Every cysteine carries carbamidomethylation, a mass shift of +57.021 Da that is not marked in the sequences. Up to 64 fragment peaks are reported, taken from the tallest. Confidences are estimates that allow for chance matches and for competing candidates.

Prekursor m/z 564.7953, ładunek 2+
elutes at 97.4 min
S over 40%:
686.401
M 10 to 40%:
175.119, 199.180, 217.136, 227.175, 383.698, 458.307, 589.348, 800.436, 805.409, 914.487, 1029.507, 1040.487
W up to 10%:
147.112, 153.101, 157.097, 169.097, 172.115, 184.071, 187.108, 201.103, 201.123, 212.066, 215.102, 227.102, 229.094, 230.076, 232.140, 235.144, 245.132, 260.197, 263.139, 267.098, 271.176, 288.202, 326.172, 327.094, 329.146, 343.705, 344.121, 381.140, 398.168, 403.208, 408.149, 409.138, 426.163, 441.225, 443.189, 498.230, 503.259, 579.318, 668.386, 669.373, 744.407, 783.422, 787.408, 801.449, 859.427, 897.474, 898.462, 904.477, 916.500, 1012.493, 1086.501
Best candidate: VDNNPMGLLR
Reliability: secure, 99%
Modifications: none
Theoretical neutral mass: 1127.5757 Da
Error: +0.3 ppm
Explained intensity: 60%
Backbone bonds with an ion: 8 of 9
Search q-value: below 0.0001
Order not fixed by the main ion series: G7-L8
Peaks accounted for: y1 = 175.119, y2 = 288.202, y4 = 458.307, y5 = 589.348, y6 = 686.401, y6^2 = 343.705, y7 = 800.436, y8 = 914.487, y9 = 1029.507, b2 = 215.102, b3 = 329.146, b4 = 443.189, y2-17 = 271.176, y6-17 = 669.373, y7-17 = 783.422, y9-17 = 1012.493, b4-17 = 426.163, a2 = 187.108, LL-28 internal = 199.180, LL internal = 227.175, NN internal = 229.094, DN internal = 230.076, DNN internal = 344.121

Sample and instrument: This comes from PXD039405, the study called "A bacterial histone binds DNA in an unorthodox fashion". Conditions of this sample: organism: Bdellovibrio bacteriovorus; material: cells; extract: whole cell extract; method: Q Exactive, HCD, 120 min gradient. enzyme=trypsin. The data were collected using HCD fragmentation.